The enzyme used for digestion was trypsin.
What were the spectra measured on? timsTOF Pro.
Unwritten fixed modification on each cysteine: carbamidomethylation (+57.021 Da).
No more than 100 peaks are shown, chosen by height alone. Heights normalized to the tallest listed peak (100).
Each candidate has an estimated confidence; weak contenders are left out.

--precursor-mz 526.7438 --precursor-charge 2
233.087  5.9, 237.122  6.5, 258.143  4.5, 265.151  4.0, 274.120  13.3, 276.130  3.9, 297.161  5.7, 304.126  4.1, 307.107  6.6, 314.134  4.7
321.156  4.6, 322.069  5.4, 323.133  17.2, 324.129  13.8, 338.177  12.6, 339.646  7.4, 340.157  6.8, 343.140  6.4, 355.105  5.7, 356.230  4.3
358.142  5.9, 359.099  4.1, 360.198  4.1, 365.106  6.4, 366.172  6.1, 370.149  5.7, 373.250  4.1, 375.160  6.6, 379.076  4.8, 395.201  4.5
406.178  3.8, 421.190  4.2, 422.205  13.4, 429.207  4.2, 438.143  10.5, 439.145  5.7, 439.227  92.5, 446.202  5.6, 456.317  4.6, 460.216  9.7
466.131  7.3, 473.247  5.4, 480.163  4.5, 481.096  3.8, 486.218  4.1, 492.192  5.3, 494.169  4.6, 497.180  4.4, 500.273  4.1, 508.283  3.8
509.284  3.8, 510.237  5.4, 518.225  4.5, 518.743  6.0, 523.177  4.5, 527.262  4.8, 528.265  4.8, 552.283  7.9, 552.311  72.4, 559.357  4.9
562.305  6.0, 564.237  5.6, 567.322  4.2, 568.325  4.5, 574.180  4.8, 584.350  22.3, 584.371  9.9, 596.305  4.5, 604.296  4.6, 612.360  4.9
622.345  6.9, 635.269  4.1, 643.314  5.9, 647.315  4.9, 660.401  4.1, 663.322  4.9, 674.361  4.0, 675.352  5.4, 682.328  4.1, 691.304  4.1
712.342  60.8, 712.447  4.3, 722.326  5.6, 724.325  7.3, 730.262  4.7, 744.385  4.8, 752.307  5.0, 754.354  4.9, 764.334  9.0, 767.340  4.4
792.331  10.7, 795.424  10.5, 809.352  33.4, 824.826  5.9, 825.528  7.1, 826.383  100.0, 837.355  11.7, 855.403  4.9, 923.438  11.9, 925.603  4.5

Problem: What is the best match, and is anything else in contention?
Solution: EPNCLTYR
Reliability: 99%

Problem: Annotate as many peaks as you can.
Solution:
ion	m/z
int(CL)	274.120
y2-17	321.156
b3-18	323.133
y2	338.177
y3-17	422.205
y3	439.227
prec-17^2	518.225
y4	552.311
y5	712.342
y6-17	809.352
y6	826.383
y7	923.438

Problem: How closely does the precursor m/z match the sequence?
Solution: The calculated m/z is 526.7451, so the error is -2.5 ppm.

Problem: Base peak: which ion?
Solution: For m/z 826.383, the assignment is y6: the last 6 residues (NCLTYR), charge 1+.